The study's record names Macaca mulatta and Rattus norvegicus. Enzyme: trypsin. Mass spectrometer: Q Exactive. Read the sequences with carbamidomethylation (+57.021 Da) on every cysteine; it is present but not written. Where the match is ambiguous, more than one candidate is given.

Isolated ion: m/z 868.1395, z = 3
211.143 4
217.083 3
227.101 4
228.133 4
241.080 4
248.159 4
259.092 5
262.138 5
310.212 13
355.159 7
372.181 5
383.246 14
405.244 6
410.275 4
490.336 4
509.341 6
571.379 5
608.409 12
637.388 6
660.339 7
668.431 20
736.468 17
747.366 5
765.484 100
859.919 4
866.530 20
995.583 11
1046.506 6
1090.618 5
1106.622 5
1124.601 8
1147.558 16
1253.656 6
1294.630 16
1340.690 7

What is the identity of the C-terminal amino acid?
Lysine, written K.

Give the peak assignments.
y2+ +TK	248.159
y5+ +PLL	571.379
y6+ +P	668.431
y7+ +P	765.484
y7++	383.246
y8+ +T	866.530
y9+ +E	995.583
y11+ +EE	1253.656
y12+ +S	1340.690
b4+	410.275
b5+ +V	509.341
b6+ +V	608.409
b7+ +Q	736.468
b10+ +PEQ	1090.618
b16-H2O++	859.919
PL internal	211.143
SE internal	217.083
PE internal	227.101
VQ internal	228.133
EE-H2O internal	241.080
EE internal	259.092
PLV internal	310.212
QPE internal	355.159

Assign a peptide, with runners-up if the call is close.
1) KAPLVVQPEQTASEEETPPPLLTK [99%]

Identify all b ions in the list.
b4, b5, b6, b7 and b10.

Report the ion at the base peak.
The annotation at m/z 765.484 is y7+, which stands for the last 7 residues (PPPLLTK), charge 1+.